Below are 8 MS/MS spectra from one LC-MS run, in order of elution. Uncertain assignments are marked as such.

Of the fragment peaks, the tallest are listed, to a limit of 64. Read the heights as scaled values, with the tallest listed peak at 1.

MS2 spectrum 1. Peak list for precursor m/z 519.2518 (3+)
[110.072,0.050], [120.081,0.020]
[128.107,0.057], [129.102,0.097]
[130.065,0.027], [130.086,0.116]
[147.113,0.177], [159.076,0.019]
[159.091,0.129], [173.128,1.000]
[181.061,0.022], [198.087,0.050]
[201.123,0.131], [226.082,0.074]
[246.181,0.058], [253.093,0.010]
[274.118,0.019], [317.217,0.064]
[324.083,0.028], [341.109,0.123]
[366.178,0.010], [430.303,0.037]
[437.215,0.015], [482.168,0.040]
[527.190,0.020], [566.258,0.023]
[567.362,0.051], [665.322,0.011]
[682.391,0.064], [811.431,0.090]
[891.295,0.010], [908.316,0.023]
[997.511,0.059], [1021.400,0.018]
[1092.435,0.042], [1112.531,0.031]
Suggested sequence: N(deam)LTNDWEDHLAVK
Confidence: low
Runners-up: NLTN(deam)DWEDHLAVK - low
The site of the modification is ambiguous.
Protein match: Heat shock protein HSP 90-alpha A2 (HSP90AA2P, Q14568) | Protein positions: 314-326
Fragment matches (top candidate):
[110.072,0.050] = immonium H, [120.081,0.020] = ?
[128.107,0.057] = ?, [129.102,0.097] = y1-18
[130.065,0.027] = ?, [130.086,0.116] = y1-17
[147.113,0.177] = y1, [159.076,0.019] = ?
[159.091,0.129] = immonium W, [173.128,1.000] = ?
[181.061,0.022] = ?, [198.087,0.050] = ?
[201.123,0.131] = a2, [226.082,0.074] = ?
[246.181,0.058] = y2, [253.093,0.010] = ?
[274.118,0.019] = ?, [317.217,0.064] = y3
[324.083,0.028] = ?, [341.109,0.123] = ?
[366.178,0.010] = int DHL, [430.303,0.037] = y4
[437.215,0.015] = int DHLA, [482.168,0.040] = ?
[527.190,0.020] = ?, [566.258,0.023] = ?
[567.362,0.051] = y5, [665.322,0.011] = ?
[682.391,0.064] = y6, [811.431,0.090] = y7
[891.295,0.010] = ?, [908.316,0.023] = ?
[997.511,0.059] = y8, [1021.400,0.018] = ?
[1092.435,0.042] = ?, [1112.531,0.031] = y9

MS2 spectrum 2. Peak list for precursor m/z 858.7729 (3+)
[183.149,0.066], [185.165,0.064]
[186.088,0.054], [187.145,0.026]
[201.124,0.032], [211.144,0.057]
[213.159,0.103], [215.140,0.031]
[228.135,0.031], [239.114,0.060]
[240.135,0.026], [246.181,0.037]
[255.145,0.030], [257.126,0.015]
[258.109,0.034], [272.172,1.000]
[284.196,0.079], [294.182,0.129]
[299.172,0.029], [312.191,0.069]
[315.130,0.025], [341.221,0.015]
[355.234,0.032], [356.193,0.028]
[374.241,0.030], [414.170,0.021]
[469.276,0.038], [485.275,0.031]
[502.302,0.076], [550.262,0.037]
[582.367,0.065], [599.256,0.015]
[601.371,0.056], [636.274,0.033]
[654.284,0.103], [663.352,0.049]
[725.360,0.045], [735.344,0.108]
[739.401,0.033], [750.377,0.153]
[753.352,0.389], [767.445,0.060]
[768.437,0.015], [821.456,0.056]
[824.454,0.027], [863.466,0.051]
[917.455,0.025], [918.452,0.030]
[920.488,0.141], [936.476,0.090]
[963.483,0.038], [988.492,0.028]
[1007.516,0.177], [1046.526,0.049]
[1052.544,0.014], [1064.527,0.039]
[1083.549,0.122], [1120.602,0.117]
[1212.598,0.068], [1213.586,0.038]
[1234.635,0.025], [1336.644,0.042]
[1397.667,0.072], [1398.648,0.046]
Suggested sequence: VLAAGGLGQGGGGGQ(deam)SSVLSGISLYDPR
Confidence: low
Runners-up: VLAAGGLGQGGGGGQSSVLSGISLYDPR as its M+1 isotope - very low
The 1 Da shift has two readings: isotope or deamidation.
Protein match: Zinc finger CCCH domain-containing protein 4 (ZC3H4, Q9UPT8) | Protein positions: 1125-1152
Fragment matches (top candidate):
[183.149,0.066] = ?, [185.165,0.064] = a2
[186.088,0.054] = int GQ, [187.145,0.026] = ?
[201.124,0.032] = int LS, [211.144,0.057] = ?
[213.159,0.103] = b2, [215.140,0.031] = ?
[228.135,0.031] = int GGL, [239.114,0.060] = ?
[240.135,0.026] = ?, [246.181,0.037] = ?
[255.145,0.030] = y2-17, [257.126,0.015] = int AAGG
[258.109,0.034] = ?, [272.172,1.000] = y2
[284.196,0.079] = b3, [294.182,0.129] = ?
[299.172,0.029] = int LGQ, [312.191,0.069] = ?
[315.130,0.025] = ?, [341.221,0.015] = ?
[355.234,0.032] = b4, [356.193,0.028] = int GLGQ
[374.241,0.030] = ?, [414.170,0.021] = ?
[469.276,0.038] = b6, [485.275,0.031] = ?
[502.302,0.076] = ?, [550.262,0.037] = y4
[582.367,0.065] = b7, [599.256,0.015] = ?
[601.371,0.056] = ?, [636.274,0.033] = ?
[654.284,0.103] = ?, [663.352,0.049] = y5
[725.360,0.045] = ?, [735.344,0.108] = ?
[739.401,0.033] = ?, [750.377,0.153] = y6
[753.352,0.389] = ?, [767.445,0.060] = b9
[768.437,0.015] = ?, [821.456,0.056] = ?
[824.454,0.027] = b10, [863.466,0.051] = y7
[917.455,0.025] = ?, [918.452,0.030] = ?
[920.488,0.141] = y8, [936.476,0.090] = ?
[963.483,0.038] = ?, [988.492,0.028] = ?
[1007.516,0.177] = y9, [1046.526,0.049] = ?
[1052.544,0.014] = b14, [1064.527,0.039] = ?
[1083.549,0.122] = ?, [1120.602,0.117] = y10
[1212.598,0.068] = ?, [1213.586,0.038] = ?
[1234.635,0.025] = ?, [1336.644,0.042] = ?
[1397.667,0.072] = ?, [1398.648,0.046] = ?

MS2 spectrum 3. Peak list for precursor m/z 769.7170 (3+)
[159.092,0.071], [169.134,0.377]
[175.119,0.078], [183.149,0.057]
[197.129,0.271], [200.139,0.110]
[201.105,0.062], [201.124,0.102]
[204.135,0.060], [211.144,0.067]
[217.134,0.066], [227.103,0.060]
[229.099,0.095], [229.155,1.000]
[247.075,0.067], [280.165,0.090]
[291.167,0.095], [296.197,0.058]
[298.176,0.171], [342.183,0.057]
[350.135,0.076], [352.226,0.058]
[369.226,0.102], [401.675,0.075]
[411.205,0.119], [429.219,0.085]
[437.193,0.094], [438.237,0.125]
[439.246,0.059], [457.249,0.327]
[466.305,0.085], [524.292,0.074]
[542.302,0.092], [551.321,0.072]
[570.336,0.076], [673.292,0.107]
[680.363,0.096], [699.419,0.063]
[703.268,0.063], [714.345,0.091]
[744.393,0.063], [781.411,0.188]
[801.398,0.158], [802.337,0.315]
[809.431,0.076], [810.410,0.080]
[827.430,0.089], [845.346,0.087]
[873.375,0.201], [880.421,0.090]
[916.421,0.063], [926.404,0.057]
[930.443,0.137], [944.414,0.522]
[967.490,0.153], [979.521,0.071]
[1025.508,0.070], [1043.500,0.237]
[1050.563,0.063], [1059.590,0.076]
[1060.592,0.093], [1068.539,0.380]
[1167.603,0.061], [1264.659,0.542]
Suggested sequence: VPM(ox)GSGQEAAVPVTWTEIFSGK
Confidence: very high
Error: +1.7 ppm | Bonds covered: 15 of 21 | Protein match: Tyrosine-protein phosphatase non-receptor type 23 (PTPN23, Q9H3S7) | Protein positions: 82-103
Fragment matches:
[159.092,0.071] = immonium W, [169.134,0.377] = a2
[175.119,0.078] = ?, [183.149,0.057] = ?
[197.129,0.271] = b2, [200.139,0.110] = ?
[201.105,0.062] = ?, [201.124,0.102] = int VT
[204.135,0.060] = y2, [211.144,0.067] = ?
[217.134,0.066] = ?, [227.103,0.060] = ?
[229.099,0.095] = ?, [229.155,1.000] = ?
[247.075,0.067] = ?, [280.165,0.090] = b3-64
[291.167,0.095] = y3, [296.197,0.058] = int VPV
[298.176,0.171] = int PVT, [342.183,0.057] = ?
[350.135,0.076] = ?, [352.226,0.058] = ?
[369.226,0.102] = ?, [401.675,0.075] = ?
[411.205,0.119] = ?, [429.219,0.085] = ?
[437.193,0.094] = ?, [438.237,0.125] = y4
[439.246,0.059] = ?, [457.249,0.327] = ?
[466.305,0.085] = ?, [524.292,0.074] = ?
[542.302,0.092] = ?, [551.321,0.072] = y5
[570.336,0.076] = ?, [673.292,0.107] = b7
[680.363,0.096] = y6, [699.419,0.063] = ?
[703.268,0.063] = ?, [714.345,0.091] = int PVTWTE
[744.393,0.063] = y14-18^2, [781.411,0.188] = y7
[801.398,0.158] = ?, [802.337,0.315] = b8
[809.431,0.076] = ?, [810.410,0.080] = ?
[827.430,0.089] = ?, [845.346,0.087] = ?
[873.375,0.201] = b9, [880.421,0.090] = b10-64
[916.421,0.063] = a10, [926.404,0.057] = b10-18
[930.443,0.137] = ?, [944.414,0.522] = b10
[967.490,0.153] = y8, [979.521,0.071] = ?
[1025.508,0.070] = ?, [1043.500,0.237] = b11
[1050.563,0.063] = ?, [1059.590,0.076] = ?
[1060.592,0.093] = ?, [1068.539,0.380] = y9
[1167.603,0.061] = y10, [1264.659,0.542] = y11

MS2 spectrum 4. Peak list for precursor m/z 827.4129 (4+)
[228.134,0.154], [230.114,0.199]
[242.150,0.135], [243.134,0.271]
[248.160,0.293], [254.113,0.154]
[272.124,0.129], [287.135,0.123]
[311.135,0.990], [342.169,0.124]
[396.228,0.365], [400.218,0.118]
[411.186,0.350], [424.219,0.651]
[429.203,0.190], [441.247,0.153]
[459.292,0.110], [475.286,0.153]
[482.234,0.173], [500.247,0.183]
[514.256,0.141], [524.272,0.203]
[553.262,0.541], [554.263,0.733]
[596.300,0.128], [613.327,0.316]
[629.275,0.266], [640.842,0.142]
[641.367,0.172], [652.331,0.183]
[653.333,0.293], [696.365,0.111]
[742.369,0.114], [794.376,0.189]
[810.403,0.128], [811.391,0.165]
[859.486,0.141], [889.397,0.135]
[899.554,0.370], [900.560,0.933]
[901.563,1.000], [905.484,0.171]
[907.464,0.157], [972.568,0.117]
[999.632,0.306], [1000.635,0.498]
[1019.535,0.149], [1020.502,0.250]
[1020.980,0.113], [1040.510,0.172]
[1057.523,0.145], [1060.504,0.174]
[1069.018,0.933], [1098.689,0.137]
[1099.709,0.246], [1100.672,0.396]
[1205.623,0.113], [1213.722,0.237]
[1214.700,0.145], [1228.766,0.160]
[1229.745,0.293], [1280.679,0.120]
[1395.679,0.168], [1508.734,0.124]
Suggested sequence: NVNTALNTTQIPSSIEDIFNDDRC(cam)INITK
Confidence: high
Error: +0.8 ppm | Bonds covered: 11 of 28 | Protein match: NEDD8-activating enzyme E1 regulatory subunit (NAE1, Q13564) | Protein positions: 271-299
Fragment matches:
[228.134,0.154] = ?, [230.114,0.199] = ?
[242.150,0.135] = ?, [243.134,0.271] = ?
[248.160,0.293] = y2, [254.113,0.154] = int PSS-18
[272.124,0.129] = int PSS, [287.135,0.123] = int NTA
[311.135,0.990] = b3-17, [342.169,0.124] = ?
[396.228,0.365] = ?, [400.218,0.118] = int NTAL
[411.186,0.350] = ?, [424.219,0.651] = ?
[429.203,0.190] = b4, [441.247,0.153] = ?
[459.292,0.110] = ?, [475.286,0.153] = y4
[482.234,0.173] = b5-18, [500.247,0.183] = b5
[514.256,0.141] = ?, [524.272,0.203] = ?
[553.262,0.541] = ?, [554.263,0.733] = ?
[596.300,0.128] = b6-17, [613.327,0.316] = b6
[629.275,0.266] = int PSSIED, [640.842,0.142] = ?
[641.367,0.172] = ?, [652.331,0.183] = ?
[653.333,0.293] = ?, [696.365,0.111] = ?
[742.369,0.114] = ?, [794.376,0.189] = ?
[810.403,0.128] = b8-18, [811.391,0.165] = b8-17
[859.486,0.141] = ?, [889.397,0.135] = ?
[899.554,0.370] = ?, [900.560,0.933] = ?
[901.563,1.000] = ?, [905.484,0.171] = ?
[907.464,0.157] = ?, [972.568,0.117] = ?
[999.632,0.306] = ?, [1000.635,0.498] = ?
[1019.535,0.149] = y8, [1020.502,0.250] = y17^2
[1020.980,0.113] = ?, [1040.510,0.172] = b10-17
[1057.523,0.145] = b10, [1060.504,0.174] = y18-17^2
[1069.018,0.933] = y18^2, [1098.689,0.137] = ?
[1099.709,0.246] = ?, [1100.672,0.396] = ?
[1205.623,0.113] = ?, [1213.722,0.237] = ?
[1214.700,0.145] = ?, [1228.766,0.160] = ?
[1229.745,0.293] = ?, [1280.679,0.120] = ?
[1395.679,0.168] = y11, [1508.734,0.124] = y12

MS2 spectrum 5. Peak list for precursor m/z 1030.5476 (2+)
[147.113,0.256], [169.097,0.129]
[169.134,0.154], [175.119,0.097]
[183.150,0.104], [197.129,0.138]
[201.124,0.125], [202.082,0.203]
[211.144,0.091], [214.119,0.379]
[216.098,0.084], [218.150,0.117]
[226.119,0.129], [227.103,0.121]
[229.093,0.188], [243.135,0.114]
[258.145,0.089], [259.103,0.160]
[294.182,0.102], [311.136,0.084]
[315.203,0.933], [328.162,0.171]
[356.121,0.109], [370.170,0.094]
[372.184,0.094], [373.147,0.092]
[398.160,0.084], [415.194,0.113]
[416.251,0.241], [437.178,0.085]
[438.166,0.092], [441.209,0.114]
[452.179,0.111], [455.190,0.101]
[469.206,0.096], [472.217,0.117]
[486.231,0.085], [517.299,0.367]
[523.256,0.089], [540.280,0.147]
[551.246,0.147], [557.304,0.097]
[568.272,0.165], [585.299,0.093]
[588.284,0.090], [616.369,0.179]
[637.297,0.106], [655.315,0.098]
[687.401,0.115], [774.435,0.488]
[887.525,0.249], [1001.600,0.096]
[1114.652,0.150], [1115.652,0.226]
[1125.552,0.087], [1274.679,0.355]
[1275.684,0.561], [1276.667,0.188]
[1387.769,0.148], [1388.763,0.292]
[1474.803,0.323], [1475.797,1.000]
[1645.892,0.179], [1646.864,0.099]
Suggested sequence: VNNSGISLC(cam)NLISAVTTPAK as its M+1 isotope
Confidence: high
Bonds covered: 17 of 19 | Protein match: Dystonin (DST, Q03001) | Protein positions: 4431-4450
Fragment matches:
[147.113,0.256] = y1, [169.097,0.129] = int PA
[169.134,0.154] = ?, [175.119,0.097] = ?
[183.150,0.104] = ?, [197.129,0.138] = ?
[201.124,0.125] = y2-17, [202.082,0.203] = int NS
[211.144,0.091] = ?, [214.119,0.379] = b2
[216.098,0.084] = ?, [218.150,0.117] = y2
[226.119,0.129] = ?, [227.103,0.121] = ?
[229.093,0.188] = int NN, [243.135,0.114] = ?
[258.145,0.089] = int SGI, [259.103,0.160] = int NSG
[294.182,0.102] = ?, [311.136,0.084] = b3-17
[315.203,0.933] = y3, [328.162,0.171] = b3
[356.121,0.109] = ?, [370.170,0.094] = ?
[372.184,0.094] = ?, [373.147,0.092] = int NNSG
[398.160,0.084] = ?, [415.194,0.113] = b4
[416.251,0.241] = y4, [437.178,0.085] = ?
[438.166,0.092] = ?, [441.209,0.114] = ?
[452.179,0.111] = ?, [455.190,0.101] = b5-17
[469.206,0.096] = ?, [472.217,0.117] = b5
[486.231,0.085] = ?, [517.299,0.367] = y5
[523.256,0.089] = ?, [540.280,0.147] = ?
[551.246,0.147] = ?, [557.304,0.097] = a6
[568.272,0.165] = b6-17, [585.299,0.093] = b6
[588.284,0.090] = ?, [616.369,0.179] = y6
[637.297,0.106] = ?, [655.315,0.098] = ?
[687.401,0.115] = y7, [774.435,0.488] = y8
[887.525,0.249] = y9, [1001.600,0.096] = ?
[1114.652,0.150] = y11, [1115.652,0.226] = y11+i
[1125.552,0.087] = ?, [1274.679,0.355] = y12
[1275.684,0.561] = y12+i, [1276.667,0.188] = ?
[1387.769,0.148] = y13, [1388.763,0.292] = y13+i
[1474.803,0.323] = y14, [1475.797,1.000] = y14+i
[1645.892,0.179] = ?, [1646.864,0.099] = ?

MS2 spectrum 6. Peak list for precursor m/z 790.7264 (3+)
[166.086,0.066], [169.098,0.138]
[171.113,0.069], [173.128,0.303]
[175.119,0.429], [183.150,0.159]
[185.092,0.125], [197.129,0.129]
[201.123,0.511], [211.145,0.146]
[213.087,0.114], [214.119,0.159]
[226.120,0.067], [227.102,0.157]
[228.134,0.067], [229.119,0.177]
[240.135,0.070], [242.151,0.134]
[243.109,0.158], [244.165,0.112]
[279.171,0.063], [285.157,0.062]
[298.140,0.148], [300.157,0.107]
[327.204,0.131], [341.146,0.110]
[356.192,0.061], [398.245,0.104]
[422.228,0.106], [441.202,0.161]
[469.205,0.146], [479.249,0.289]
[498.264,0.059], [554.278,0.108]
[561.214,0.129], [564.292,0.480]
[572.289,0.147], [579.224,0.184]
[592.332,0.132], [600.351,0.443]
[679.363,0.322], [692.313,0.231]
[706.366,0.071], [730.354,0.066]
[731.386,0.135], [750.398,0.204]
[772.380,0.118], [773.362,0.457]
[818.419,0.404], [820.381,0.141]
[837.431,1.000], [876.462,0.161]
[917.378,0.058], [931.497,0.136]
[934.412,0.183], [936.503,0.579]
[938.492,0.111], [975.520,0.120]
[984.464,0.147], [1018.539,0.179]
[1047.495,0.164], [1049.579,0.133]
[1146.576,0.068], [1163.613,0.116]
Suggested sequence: (pyro)-QLYPSC(cam)SFIQNLVSASLGSTSK
Confidence: high
Error: +0.0 ppm | Bonds covered: 9 of 21 | Protein match: Baculoviral IAP repeat-containing protein 2 (BIRC2, Q13490) | Protein positions: 105-126
Fragment matches:
[166.086,0.066] = ?, [169.098,0.138] = ?
[171.113,0.069] = ?, [173.128,0.303] = ?
[175.119,0.429] = ?, [183.150,0.159] = ?
[185.092,0.125] = ?, [197.129,0.129] = a2
[201.123,0.511] = ?, [211.145,0.146] = ?
[213.087,0.114] = ?, [214.119,0.159] = ?
[226.120,0.067] = ?, [227.102,0.157] = ?
[228.134,0.067] = ?, [229.119,0.177] = ?
[240.135,0.070] = ?, [242.151,0.134] = ?
[243.109,0.158] = ?, [244.165,0.112] = ?
[279.171,0.063] = ?, [285.157,0.062] = ?
[298.140,0.148] = ?, [300.157,0.107] = ?
[327.204,0.131] = int NLV, [341.146,0.110] = ?
[356.192,0.061] = int IQN, [398.245,0.104] = ?
[422.228,0.106] = y4, [441.202,0.161] = ?
[469.205,0.146] = ?, [479.249,0.289] = y5
[498.264,0.059] = ?, [554.278,0.108] = ?
[561.214,0.129] = ?, [564.292,0.480] = ?
[572.289,0.147] = ?, [579.224,0.184] = int PSC(cam)SF
[592.332,0.132] = y6, [600.351,0.443] = ?
[679.363,0.322] = y7, [692.313,0.231] = int PSC(cam)SFI
[706.366,0.071] = ?, [730.354,0.066] = ?
[731.386,0.135] = ?, [750.398,0.204] = y8
[772.380,0.118] = ?, [773.362,0.457] = ?
[818.419,0.404] = ?, [820.381,0.141] = ?
[837.431,1.000] = y9, [876.462,0.161] = ?
[917.378,0.058] = ?, [931.497,0.136] = ?
[934.412,0.183] = ?, [936.503,0.579] = y10
[938.492,0.111] = ?, [975.520,0.120] = ?
[984.464,0.147] = ?, [1018.539,0.179] = ?
[1047.495,0.164] = ?, [1049.579,0.133] = y11
[1146.576,0.068] = ?, [1163.613,0.116] = y12

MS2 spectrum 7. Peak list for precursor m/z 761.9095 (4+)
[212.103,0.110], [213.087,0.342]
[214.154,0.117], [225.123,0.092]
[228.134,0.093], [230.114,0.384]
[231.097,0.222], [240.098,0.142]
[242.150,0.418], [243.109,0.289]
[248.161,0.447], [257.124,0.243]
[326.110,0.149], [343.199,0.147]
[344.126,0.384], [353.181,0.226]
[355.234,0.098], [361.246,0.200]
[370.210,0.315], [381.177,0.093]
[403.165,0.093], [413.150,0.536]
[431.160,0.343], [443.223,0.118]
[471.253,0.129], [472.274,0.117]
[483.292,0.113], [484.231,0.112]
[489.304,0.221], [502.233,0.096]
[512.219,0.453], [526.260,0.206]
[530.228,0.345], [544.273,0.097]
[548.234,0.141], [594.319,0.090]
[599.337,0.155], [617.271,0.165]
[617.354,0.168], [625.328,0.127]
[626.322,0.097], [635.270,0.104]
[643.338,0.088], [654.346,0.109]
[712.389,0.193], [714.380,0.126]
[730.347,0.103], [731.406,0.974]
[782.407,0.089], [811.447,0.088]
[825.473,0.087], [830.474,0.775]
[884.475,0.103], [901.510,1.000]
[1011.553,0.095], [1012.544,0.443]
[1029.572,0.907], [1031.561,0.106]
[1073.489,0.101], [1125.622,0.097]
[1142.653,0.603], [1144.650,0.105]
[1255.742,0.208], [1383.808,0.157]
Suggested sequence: ETMSVSLNQTVTQLQQLLQAVNQQLTK as its M+1 isotope
Confidence: high
Bonds covered: 14 of 26 | Protein match: Kinectin (KTN1, Q86UP2) | Protein positions: 1322-1348
Fragment matches:
[212.103,0.110] = int QT-18, [213.087,0.342] = b2-18
[214.154,0.117] = int QL-28, [225.123,0.092] = ?
[228.134,0.093] = int LN, [230.114,0.384] = int QT
[231.097,0.222] = b2, [240.098,0.142] = ?
[242.150,0.418] = int QL, [243.109,0.289] = int NQ
[248.161,0.447] = y2, [257.124,0.243] = int QQ
[326.110,0.149] = ?, [343.199,0.147] = int TQL
[344.126,0.384] = b3-18, [353.181,0.226] = ?
[355.234,0.098] = int QLL, [361.246,0.200] = y3
[370.210,0.315] = int QLQ, [381.177,0.093] = ?
[403.165,0.093] = ?, [413.150,0.536] = ?
[431.160,0.343] = b4-18, [443.223,0.118] = int SLNQ
[471.253,0.129] = int TQLQ, [472.274,0.117] = y4-17
[483.292,0.113] = int LQQL, [484.231,0.112] = ?
[489.304,0.221] = y4, [502.233,0.096] = ?
[512.219,0.453] = ?, [526.260,0.206] = ?
[530.228,0.345] = b5-18, [544.273,0.097] = ?
[548.234,0.141] = b5, [594.319,0.090] = ?
[599.337,0.155] = ?, [617.271,0.165] = ?
[617.354,0.168] = y5, [625.328,0.127] = ?
[626.322,0.097] = ?, [635.270,0.104] = b6
[643.338,0.088] = ?, [654.346,0.109] = ?
[712.389,0.193] = ?, [714.380,0.126] = y6-17
[730.347,0.103] = b7-18, [731.406,0.974] = y6
[782.407,0.089] = ?, [811.447,0.088] = ?
[825.473,0.087] = ?, [830.474,0.775] = y7
[884.475,0.103] = y8-17, [901.510,1.000] = y8
[1011.553,0.095] = y9-18, [1012.544,0.443] = y9-17
[1029.572,0.907] = y9, [1031.561,0.106] = ?
[1073.489,0.101] = b10-18, [1125.622,0.097] = y10-17
[1142.653,0.603] = y10, [1144.650,0.105] = ?
[1255.742,0.208] = y11, [1383.808,0.157] = y12

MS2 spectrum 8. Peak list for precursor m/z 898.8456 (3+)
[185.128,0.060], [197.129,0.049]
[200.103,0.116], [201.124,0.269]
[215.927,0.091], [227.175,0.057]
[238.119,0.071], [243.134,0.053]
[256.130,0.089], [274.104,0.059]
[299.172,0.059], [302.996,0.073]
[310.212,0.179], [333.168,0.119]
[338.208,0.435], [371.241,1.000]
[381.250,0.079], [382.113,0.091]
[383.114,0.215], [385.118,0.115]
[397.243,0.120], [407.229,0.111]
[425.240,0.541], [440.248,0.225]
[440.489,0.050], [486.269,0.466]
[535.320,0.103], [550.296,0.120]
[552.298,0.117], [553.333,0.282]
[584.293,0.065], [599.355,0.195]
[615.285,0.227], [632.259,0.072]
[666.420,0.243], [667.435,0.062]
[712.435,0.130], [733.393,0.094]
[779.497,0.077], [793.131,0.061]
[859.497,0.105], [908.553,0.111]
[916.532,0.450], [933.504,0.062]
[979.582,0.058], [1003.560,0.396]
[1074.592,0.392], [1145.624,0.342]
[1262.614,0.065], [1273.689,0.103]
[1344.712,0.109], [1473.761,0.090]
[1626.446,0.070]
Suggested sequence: Q(deam)LLSPGTALILLEAQAASGFLLDPVR
Confidence: moderate
Runners-up: QLLSPGTALILLEAQAASGFLLDPVR as its M+1 isotope - very low
The 1 Da shift has two readings: isotope or deamidation.
Protein match: Plectin (PLEC, Q15149) | Protein positions: 2856-2881
Fragment matches (top candidate):
[185.128,0.060] = int AL, [197.129,0.049] = int PV
[200.103,0.116] = int AQ, [201.124,0.269] = int LS
[215.927,0.091] = ?, [227.175,0.057] = int LL
[238.119,0.071] = int PGT-18, [243.134,0.053] = b2
[256.130,0.089] = int PGT, [274.104,0.059] = ?
[299.172,0.059] = ?, [302.996,0.073] = ?
[310.212,0.179] = ?, [333.168,0.119] = ?
[338.208,0.435] = b3-18, [371.241,1.000] = y3
[381.250,0.079] = ?, [382.113,0.091] = ?
[383.114,0.215] = ?, [385.118,0.115] = ?
[397.243,0.120] = ?, [407.229,0.111] = ?
[425.240,0.541] = b4-18, [440.248,0.225] = int PGTAL
[440.489,0.050] = ?, [486.269,0.466] = y4
[535.320,0.103] = ?, [550.296,0.120] = ?
[552.298,0.117] = ?, [553.333,0.282] = int PGTALI
[584.293,0.065] = ?, [599.355,0.195] = y5
[615.285,0.227] = ?, [632.259,0.072] = ?
[666.420,0.243] = ?, [667.435,0.062] = ?
[712.435,0.130] = y6, [733.393,0.094] = ?
[779.497,0.077] = ?, [793.131,0.061] = ?
[859.497,0.105] = y7, [908.553,0.111] = ?
[916.532,0.450] = y8, [933.504,0.062] = ?
[979.582,0.058] = ?, [1003.560,0.396] = y9
[1074.592,0.392] = y10, [1145.624,0.342] = y11
[1262.614,0.065] = ?, [1273.689,0.103] = y12
[1344.712,0.109] = y13, [1473.761,0.090] = y14
[1626.446,0.070] = ?

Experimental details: The sample comes from Homo sapiens. Digestion protease: trypsin. How were the ions fragmented? By HCD.